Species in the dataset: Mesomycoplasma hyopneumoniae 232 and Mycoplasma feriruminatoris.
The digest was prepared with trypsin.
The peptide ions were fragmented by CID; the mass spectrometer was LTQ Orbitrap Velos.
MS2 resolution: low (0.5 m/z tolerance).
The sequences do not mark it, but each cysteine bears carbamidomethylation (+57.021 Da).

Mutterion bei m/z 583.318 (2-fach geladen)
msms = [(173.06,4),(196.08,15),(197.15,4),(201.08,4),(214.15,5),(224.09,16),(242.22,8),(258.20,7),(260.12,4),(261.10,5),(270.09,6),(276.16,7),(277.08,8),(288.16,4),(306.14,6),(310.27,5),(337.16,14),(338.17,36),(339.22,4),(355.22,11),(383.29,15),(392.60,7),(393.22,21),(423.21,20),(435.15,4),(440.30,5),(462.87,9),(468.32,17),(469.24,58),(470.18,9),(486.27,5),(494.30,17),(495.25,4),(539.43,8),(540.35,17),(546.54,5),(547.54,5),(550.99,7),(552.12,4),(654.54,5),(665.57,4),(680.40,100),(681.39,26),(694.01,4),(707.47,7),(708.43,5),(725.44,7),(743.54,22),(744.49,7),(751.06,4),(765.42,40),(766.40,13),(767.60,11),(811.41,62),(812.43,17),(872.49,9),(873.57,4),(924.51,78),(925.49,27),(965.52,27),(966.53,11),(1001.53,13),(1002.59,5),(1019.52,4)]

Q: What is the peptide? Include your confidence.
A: QLLMVSAFEK (prob. 99%)

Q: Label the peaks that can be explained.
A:
* 276.16 = y2
* 423.21 = y3
* 494.30 = y4
* 680.40 = y6
* 811.41 = y7
* 924.51 = y8
* 462.87 = y8(2+)
* 242.22 = b2
* 355.22 = b3
* 486.27 = b4
* 743.54 = b7
* 1019.52 = b9
* 258.20 = y2-H2O
* 224.09 = b2-H2O
* 337.16 = b3-H2O
* 338.17 = b3-NH3
* 468.32 = b4-H2O
* 469.24 = b4-NH3
* 725.44 = b7-H2O
* 872.49 = b8-H2O
* 1001.53 = b9-H2O
* 214.15 = a2
* 470.18 = b4-NH3+i
* 495.25 = y4+i
* 681.39 = y6+i
* 744.49 = b7+i
* 812.43 = y7+i
* 925.49 = y8+i

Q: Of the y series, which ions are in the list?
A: y2, y3, y4, y6, y7 and y8.